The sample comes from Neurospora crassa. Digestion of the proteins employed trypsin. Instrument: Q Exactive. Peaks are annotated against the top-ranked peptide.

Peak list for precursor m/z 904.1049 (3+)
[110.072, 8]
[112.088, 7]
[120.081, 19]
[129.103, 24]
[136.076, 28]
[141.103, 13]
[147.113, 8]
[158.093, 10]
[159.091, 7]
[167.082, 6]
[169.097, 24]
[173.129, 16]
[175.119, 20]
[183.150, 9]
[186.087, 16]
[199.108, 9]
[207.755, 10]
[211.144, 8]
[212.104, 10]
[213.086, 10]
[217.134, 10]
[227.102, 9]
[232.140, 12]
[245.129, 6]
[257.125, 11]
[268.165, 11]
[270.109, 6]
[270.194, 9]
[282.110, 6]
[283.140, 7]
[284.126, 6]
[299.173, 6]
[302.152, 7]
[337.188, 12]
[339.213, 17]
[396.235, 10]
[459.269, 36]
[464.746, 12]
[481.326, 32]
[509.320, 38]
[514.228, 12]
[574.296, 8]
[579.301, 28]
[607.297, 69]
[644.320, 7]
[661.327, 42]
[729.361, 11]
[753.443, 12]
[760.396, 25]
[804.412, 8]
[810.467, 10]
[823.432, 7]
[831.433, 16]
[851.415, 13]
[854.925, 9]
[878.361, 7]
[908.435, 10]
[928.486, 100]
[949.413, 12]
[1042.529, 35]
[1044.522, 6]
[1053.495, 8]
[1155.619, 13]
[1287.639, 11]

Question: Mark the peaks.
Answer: 175.119 [y1 +R], 232.140 [y2 +G], 459.269 [y4 +NI], 574.296 [y5 +D], 661.327 [y6 +S], 760.396 [y7 +V], 831.433 [y8 +A], 928.486 [y9 +P], 464.746 [y9^2+], 1042.529 [y10 +N], 1155.619 [y11 +L], 270.194 [b2 +RL], 607.297 [b5 +S(ph)GI], 851.415 [b7 +PF], 908.435 [b8 +G], 158.093 [y1-17], 339.213 [b3-98], 396.235 [b4-98], 509.320 [b5-98], 753.443 [b7-98], 810.467 [b8-98], 729.361 [b14-98^2+], 579.301 [a5], 141.103 [int(PA-28)], 169.097 [int(PA)], 183.150 [int(IP-28)], 186.087 [int(NA)], 211.144 [int(IP)], 212.104 [int(NP)], 213.086 [int(PD)], 217.134 [int(PF-28)], 245.129 [int(PF)], 268.165 [int(GIP)], 270.109 [int(GPD)], 283.140 [int(NPA)], 299.173 [int(NAL)], 302.152 [int(PFG)], 514.228 [int(PFGPD)], 112.088 [immonium R-17], 120.081 [immonium F], 136.076 [immonium Y]

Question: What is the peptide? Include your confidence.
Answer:
* RLS(ph)GIPFGPDSYNALNPAVSDNIGR (confidence 0.99)

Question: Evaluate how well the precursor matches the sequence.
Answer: Computed m/z 904.1043, giving +0.6 ppm error.

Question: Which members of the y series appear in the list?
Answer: y1, y2, y4, y5, y6, y7, y8, y9, y10 and y11.

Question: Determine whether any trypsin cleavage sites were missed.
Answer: Cleavage did not occur after R1; the total is 1.